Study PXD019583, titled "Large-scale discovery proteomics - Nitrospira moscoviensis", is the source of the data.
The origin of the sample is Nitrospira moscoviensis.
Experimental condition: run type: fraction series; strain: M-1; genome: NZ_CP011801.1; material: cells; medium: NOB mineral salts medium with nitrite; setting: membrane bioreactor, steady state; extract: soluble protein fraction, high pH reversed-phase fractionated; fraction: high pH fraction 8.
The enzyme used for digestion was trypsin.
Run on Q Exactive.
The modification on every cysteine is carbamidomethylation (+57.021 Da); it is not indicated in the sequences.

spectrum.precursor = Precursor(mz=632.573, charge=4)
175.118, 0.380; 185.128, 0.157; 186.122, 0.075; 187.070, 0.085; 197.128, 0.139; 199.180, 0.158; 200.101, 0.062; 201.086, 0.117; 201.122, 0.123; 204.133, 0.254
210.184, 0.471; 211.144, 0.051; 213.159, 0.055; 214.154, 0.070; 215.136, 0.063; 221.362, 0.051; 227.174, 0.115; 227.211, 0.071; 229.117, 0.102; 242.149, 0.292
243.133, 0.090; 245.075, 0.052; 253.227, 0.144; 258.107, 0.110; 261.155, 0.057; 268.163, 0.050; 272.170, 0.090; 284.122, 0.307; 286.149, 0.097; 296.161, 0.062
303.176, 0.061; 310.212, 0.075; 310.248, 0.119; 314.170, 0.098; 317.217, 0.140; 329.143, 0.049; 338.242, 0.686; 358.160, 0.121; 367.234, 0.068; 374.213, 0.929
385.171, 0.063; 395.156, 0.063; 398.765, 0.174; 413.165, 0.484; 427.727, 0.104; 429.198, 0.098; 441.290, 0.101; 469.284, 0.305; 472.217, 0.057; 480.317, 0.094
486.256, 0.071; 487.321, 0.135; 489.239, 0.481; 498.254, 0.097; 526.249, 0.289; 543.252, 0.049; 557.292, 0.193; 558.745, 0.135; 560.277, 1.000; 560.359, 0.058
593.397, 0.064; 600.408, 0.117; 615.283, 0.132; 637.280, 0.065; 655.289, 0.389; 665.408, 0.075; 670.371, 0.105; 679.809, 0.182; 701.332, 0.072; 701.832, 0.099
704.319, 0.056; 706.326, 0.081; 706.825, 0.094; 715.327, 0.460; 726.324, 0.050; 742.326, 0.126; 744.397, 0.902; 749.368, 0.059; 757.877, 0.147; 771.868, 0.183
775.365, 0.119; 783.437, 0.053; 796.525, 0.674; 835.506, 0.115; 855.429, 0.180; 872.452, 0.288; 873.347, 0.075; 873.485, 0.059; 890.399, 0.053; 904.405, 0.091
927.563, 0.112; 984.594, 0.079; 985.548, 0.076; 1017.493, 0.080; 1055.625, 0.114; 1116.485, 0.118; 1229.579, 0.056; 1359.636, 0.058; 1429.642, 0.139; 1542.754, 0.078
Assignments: 175.12 y1 | 303.18 y2 | 374.21 y3 | 489.24 y4 | 560.28 y5 | 744.40 y7 | 872.45 y8 | 284.12 b3 | 413.17 b4 | 526.25 b5 | 655.29 b6 | 742.33 b7 | 1116.49 b10 | 558.75 b10++ | 615.28 b11++ | 679.81 b12++ | 1429.64 b13 | 715.33 b13++ | 771.87 b14++ | 286.15 y2-NH3 | 472.22 y4-NH3 | 543.25 y5-NH3 | 855.43 y8-NH3 | 427.73 y8-H2O++ | 395.16 b4-H2O | 637.28 b6-H2O | 706.33 b13-H2O++ | 385.17 a4 | 498.25 a5 | 185.13 internal AL | 187.07 internal AD | 199.18 internal LL-CO | 200.10 internal AQ | 201.09 internal EA | 201.12 internal DL-CO | 214.15 internal LQ-CO | 215.14 internal EI-CO | 227.17 internal LL | 229.12 internal DL | 242.15 internal LQ | 243.13 internal EI | 245.08 internal DE | 258.11 internal AAD | 296.16 internal LEA-H2O | 314.17 internal LEA | 329.14 internal AADA | 358.16 internal DEI | 429.20 internal ADEI | 486.26 internal KDLE | 706.83 b13-H2O++ isotope
Putative IDs: {"PADEIESMKDLEALLQLAADAQR": "confident, 99%"}
PTMs: none; Molecular formula: C107H179N29O39S; Calculated monoisotopic mass: 2526.2636 Da; Matched intensity: 61%; Protein match: Uncharacterized protein (NITMOv2_4574, A0A0K2GK18); Position in protein: 76-98; Organism: Nitrospira moscoviensis; Precursor neutral mass: 2526.263 Da; Order not shown by the fragments: P1-D3, M8-D10, L17-A18